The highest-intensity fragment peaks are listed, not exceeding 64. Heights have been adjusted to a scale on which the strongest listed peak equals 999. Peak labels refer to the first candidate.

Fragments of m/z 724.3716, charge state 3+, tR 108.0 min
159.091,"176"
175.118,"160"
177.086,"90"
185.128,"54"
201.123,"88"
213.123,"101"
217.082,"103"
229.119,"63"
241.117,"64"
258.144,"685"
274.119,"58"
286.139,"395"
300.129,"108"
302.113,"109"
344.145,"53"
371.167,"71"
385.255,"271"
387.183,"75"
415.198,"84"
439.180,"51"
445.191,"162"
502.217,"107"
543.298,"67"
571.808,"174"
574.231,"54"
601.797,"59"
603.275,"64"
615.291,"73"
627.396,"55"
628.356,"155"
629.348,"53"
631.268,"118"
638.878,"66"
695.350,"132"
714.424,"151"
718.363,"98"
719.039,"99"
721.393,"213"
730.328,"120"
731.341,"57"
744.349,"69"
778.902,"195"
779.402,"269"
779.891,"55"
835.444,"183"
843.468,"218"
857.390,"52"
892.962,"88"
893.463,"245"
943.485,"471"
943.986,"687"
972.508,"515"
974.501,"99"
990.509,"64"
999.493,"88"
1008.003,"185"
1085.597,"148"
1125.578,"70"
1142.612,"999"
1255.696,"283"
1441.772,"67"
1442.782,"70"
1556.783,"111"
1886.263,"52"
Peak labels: 175.12 (y1), 385.26 (y3), 627.40 (y5), 714.42 (y6), 843.47 (y7), 972.51 (y8), 1085.60 (y9), 543.30 (y9 2+), 1142.61 (y10), 571.81 (y10 2+), 1255.70 (y11), 628.36 (y11 2+), 1441.77 (y12), 721.39 (y12 2+), 1556.78 (y13), 778.90 (y13 2+), 835.44 (y14 2+), 892.96 (y15 2+), 943.49 (y16 2+), 1008.00 (y17 2+), 286.14 (b2), 387.18 (b3), 502.22 (b4), 615.29 (b5), 730.33 (b6), 1125.58 (y10-NH3), 999.49 (y17-NH3 2+), 258.14 (a2), 718.36 (p-H2O 3+), 201.12 (int(DI-CO)), 217.08 (int(TD)), 229.12 (int(DI)), 274.12 (int(DW-CO)), 302.11 (int(DW)), 344.15 (int(DID)), 415.20 (int(IDW)), 445.19 (int(TDID)), 159.09 (immonium W), 779.40 (y13 2+ iso1), 943.99 (y16 2+ iso1), 1442.78 (y12 iso1)
Peptide: [+57.0215]-VETDIDWLGIEESNKPIR
Reliability: fair, 70%
Alternative assignments: VE[+57.0215]TDIDWLGIEESNKPIR (speculative, 10%)
Localization is not certain.

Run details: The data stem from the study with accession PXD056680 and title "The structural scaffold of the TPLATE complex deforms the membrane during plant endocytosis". Taxonomy: Arabidopsis thaliana. Enzymatic digestion was performed using trypsin.